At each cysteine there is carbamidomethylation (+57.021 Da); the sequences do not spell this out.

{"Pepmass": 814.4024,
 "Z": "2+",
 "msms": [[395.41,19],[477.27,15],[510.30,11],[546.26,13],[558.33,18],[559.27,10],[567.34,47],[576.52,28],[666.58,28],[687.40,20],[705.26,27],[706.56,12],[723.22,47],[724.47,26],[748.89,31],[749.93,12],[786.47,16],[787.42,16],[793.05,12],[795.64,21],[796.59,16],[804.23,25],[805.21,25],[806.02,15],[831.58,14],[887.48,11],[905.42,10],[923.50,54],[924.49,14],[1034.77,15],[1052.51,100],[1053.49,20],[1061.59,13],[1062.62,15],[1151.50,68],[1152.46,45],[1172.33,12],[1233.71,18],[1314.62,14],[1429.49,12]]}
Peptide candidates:
1. TPDYVQ[+0.9840]VTGVGDFTK (secure, 99%)
Calculated monoisotopic mass: 1626.7777 Da
Precursor mass error: +7.7 ppm
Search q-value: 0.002
Protein match: Carbohydrate-binding module family 13 protein (M408DRAFT_329827, A0A0C3ATL2)
Protein positions: 241-255
Observed mass: 1626.790 Da
Matched peaks:
y3+	395.41
y4+	510.30
y5+	567.34
y6+	666.58
y7+	723.22
y9+	923.50
y10+	1052.51
y11+	1151.50
y12+	1314.62
y13+	1429.49
b4+	477.27
b6+	705.26
b7+	804.23
b8+	905.42
b10+	1061.59
b12+	1233.71
b5-H2O+	558.33
b6-H2O+	687.40
b7-H2O+	786.47
b8-H2O+	887.48
y11++ or b5+	576.52
parent-H2O++	805.21
y9+ isotope	924.49
y10+ isotope	1053.49
y11+ isotope	1152.46

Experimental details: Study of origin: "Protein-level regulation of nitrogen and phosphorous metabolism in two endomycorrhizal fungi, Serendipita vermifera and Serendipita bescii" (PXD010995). Taxon: Serendipita vermifera MAFF 305830. Digested with trypsin. Fragment tolerance: 0.5 m/z.